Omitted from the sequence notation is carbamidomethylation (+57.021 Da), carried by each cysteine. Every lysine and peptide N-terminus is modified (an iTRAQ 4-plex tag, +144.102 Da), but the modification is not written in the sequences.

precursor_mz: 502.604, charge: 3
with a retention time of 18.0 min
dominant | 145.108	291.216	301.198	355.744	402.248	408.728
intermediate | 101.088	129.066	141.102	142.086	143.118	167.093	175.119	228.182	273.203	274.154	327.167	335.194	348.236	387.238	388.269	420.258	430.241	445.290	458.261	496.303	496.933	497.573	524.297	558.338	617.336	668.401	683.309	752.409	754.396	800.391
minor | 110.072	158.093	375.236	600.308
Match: ELHLDHNQISR (prob. 0.99)
Mods: only the fixed ones | Intensity explained: 26% | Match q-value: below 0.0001 | Source protein: Fibromodulin (FMOD, Q06828) | Residues: 180-190 | Observed mass: 1504.790 Da | Residues the ladder does not order: L4-D5, N7-Q8, I9-S10
Marked peaks:
* 175.12 = y1+
* 375.24 = y3+
* 617.34 = y5+
* 754.40 = y6+
* 274.15 = b1+
* 387.24 = b2+
* 524.30 = b3+
* 752.41 = b5+
* 158.09 = y1-NH3+
* 600.31 = y5-NH3+
* 496.30 = a3+
* 496.93 = precursor-NH3+++
* 110.07 = immonium H
* 145.11 = whole tag

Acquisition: Material from Homo sapiens was analysed. The sample: material: brain vessel tissue; groups in itraq mix: control and three intracranial aneurysm subgroups (pooled). Protease: trypsin. Note that the data were acquired on LTQ Orbitrap with HCD fragmentation.